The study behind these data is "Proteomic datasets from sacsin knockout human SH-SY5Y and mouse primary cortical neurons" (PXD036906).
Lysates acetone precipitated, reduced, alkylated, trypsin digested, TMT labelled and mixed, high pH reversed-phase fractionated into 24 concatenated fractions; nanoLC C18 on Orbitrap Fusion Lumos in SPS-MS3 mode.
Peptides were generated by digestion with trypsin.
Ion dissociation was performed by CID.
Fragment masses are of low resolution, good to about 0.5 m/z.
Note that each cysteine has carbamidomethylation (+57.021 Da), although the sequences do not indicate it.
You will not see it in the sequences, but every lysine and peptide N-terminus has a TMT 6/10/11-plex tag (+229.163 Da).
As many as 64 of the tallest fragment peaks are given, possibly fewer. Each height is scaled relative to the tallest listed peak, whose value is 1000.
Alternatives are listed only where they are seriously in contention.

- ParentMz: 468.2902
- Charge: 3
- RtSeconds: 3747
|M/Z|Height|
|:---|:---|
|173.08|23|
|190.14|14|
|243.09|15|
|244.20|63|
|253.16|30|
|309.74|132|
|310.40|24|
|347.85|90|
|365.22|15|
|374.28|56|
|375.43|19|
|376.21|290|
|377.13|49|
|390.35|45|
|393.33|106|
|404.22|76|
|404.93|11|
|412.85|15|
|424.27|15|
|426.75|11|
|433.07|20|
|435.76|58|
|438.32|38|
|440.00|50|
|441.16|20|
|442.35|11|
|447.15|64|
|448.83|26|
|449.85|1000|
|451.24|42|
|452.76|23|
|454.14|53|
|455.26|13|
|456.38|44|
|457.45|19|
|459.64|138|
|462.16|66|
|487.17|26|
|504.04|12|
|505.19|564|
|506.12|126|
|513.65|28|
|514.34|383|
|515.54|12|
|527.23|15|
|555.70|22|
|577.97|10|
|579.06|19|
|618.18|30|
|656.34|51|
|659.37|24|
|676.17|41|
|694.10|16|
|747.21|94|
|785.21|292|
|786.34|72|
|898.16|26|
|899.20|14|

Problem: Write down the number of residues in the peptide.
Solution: It contains 8 residues.

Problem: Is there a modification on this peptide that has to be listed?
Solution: No reportable modification.

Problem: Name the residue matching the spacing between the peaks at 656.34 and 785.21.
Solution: Gap 128.87: glutamate (E), residue mass 129.04.

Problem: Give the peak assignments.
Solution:
mz,ion
253.16,y2^2
309.74,y3^2
374.28,y4^2
376.21,y1
377.13,y1 isotope
393.33,b5^2
438.32,b2-H2O
449.85,b6^2
456.38,b2
487.17,y2-H2O
505.19,y2
506.12,y2 isotope
514.34,b7^2
618.18,y3
656.34,b4
747.21,y4
785.21,b5
786.34,b5 isotope

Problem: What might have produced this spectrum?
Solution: LLAEEIEK (prob. 99%)

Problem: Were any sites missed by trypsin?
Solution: The peptide contains none.

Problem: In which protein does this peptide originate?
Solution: KH domain-containing, RNA-binding, signal transduction-associated protein 2 (Khdrbs2, Q9WU01), residues 27 to 34.

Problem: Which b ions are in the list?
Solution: b2, b4, b5, b6 and b7.